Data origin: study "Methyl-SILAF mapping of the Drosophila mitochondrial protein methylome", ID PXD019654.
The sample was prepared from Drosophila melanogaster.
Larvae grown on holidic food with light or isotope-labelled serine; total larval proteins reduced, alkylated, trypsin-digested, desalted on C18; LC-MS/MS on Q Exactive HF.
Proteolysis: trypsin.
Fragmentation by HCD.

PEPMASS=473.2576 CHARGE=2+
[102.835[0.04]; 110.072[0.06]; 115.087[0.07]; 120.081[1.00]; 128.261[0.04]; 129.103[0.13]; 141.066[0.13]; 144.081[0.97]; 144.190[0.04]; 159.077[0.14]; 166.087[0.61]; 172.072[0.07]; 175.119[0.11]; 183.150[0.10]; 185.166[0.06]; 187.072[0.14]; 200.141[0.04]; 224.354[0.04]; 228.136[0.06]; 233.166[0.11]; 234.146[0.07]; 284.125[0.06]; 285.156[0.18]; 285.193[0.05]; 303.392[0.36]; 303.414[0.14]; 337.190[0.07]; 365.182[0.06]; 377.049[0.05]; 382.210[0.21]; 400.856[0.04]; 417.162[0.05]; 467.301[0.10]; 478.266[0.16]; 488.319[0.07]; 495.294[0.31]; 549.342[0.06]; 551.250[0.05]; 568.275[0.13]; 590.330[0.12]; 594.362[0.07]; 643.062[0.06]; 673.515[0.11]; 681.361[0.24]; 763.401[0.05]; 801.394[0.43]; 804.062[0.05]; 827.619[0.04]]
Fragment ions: {"y1 +F": 166.087, "b2 +AD": 187.072, "b3 +P": 284.125, "b6 +LGN": 568.275, "b7 +L": 681.361, "b6-NH3": 551.250, "b8-NH3": 763.401, "a2": 159.077, "internal LGN": 285.156, "internal PLGN": 382.210, "internal PLGNL": 495.294, "internal PLGNLV": 594.362, "imm. F": 120.081}
Assignment: ADPLGNLVF
Probability: 98%
Modified residues: none | Intensity explained: 44% | Measured neutral mass: 944.501 Da | Residues whose order the peaks leave open: A1-D2, L4-N6